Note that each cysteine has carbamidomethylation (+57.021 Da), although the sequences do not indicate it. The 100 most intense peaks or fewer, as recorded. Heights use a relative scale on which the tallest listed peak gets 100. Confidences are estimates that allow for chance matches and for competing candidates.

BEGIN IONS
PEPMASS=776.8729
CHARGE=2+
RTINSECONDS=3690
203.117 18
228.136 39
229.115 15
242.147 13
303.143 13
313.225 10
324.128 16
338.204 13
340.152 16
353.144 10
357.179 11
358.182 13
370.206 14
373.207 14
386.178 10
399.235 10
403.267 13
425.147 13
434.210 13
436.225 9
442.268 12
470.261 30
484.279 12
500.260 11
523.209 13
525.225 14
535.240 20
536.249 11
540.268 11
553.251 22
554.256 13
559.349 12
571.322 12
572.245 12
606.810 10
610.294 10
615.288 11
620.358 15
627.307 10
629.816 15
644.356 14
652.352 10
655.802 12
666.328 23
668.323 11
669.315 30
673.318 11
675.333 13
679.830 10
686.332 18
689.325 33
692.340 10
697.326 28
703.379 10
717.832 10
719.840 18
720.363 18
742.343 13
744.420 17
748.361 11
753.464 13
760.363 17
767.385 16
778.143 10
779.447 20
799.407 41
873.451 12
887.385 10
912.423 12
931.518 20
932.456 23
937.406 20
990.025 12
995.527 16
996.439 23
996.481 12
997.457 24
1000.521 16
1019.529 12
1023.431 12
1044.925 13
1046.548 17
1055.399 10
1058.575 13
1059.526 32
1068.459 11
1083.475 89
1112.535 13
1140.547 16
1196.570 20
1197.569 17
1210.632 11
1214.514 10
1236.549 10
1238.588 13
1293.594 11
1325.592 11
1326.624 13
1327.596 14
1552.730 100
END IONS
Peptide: NIELSDNTLQM[Oxidation]MK [low, 55%] or NIELSDNTLQMM[Oxidation]K [low, 45%]
Protein's organism: Flavobacterium johnsoniae | Observed mass: 1551.731 Da
Assignments, taking the likeliest candidate: 228.14 is b2 | 340.15 is b3-NH3 | 357.18 is b3 | 442.27 is a4 | 470.26 is b4 | 535.24 is y4-H2O | 540.27 is b5-NH3 | 553.25 is y4 | 554.26 is y4 iso1 | 666.33 is y5 | 703.38 is y6-CH4SO | 719.84 is y12^2+ | 767.39 is y6 | 932.46 is y8-CH4SO | 996.44 is y8 | 1083.48 is y9 | 1196.57 is y10 | 1197.57 is y10 iso1 | 1325.59 is y11 | 1552.73 is parent

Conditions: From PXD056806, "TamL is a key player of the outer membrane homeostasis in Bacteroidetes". Sampled organism(s): Flavobacterium johnsoniae. The sample: medium: CYE medium. The protease here was trypsin. The mass spectrometer was timsTOF Pro.